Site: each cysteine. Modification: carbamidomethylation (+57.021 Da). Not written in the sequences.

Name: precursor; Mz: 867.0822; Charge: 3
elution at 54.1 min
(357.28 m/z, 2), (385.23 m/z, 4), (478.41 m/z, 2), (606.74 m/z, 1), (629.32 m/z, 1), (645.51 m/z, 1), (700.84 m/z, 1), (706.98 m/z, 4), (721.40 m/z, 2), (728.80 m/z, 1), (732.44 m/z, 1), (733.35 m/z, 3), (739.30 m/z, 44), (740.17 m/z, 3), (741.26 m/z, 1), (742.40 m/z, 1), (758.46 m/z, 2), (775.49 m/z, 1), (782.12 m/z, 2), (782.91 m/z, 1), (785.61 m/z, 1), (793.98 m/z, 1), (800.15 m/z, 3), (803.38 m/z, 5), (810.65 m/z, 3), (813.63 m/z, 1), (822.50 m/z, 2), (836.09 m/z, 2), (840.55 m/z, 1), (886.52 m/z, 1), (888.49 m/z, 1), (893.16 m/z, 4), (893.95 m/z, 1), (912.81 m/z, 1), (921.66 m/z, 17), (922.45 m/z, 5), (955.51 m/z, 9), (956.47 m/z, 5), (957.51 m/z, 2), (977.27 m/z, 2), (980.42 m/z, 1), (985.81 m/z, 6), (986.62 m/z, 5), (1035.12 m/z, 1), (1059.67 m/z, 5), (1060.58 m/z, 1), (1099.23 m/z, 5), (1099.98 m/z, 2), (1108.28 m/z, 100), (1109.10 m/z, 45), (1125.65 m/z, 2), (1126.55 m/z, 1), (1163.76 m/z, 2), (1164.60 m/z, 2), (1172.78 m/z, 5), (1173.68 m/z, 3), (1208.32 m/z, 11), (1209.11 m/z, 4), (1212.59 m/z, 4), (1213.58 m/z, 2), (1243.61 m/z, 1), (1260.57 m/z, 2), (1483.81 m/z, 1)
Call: ALAEPFEGGEDATVSGLPHTNDIMK (prob. 99%)
Modified residues: none | Share of listed intensity explained: 61% | Bond coverage: 8 of 24 | Protein's organism: Trypanosoma cruzi | Observed mass: 2598.225 Da | Residues the ladder does not order: A1-L2, F6-E7, G9-V14, S15-L17, P18-K25
Labelled peaks: y(8) = 955.51, y(11) = 1212.59, y(17)^2 = 893.16, y(18)^2 = 921.66, y(20)^2 = 1059.67, y(21)^2 = 1108.28, y(21)^3 = 739.30, y(22)^2 = 1172.78, y(23)^2 = 1208.32, b(4) = 385.23, b(7) = 758.46, y(22)-H2O^2 = 1163.76, a(4) = 357.28, y(8)+i = 956.47, y(11)+i = 1213.58

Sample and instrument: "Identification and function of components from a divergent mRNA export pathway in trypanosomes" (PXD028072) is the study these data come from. The analysed material came from Trypanosoma cruzi Dm28c. Proteolysis: trypsin. For these measurements the instrument was LTQ Orbitrap XL ETD. MS2 resolution: low (0.5 m/z tolerance).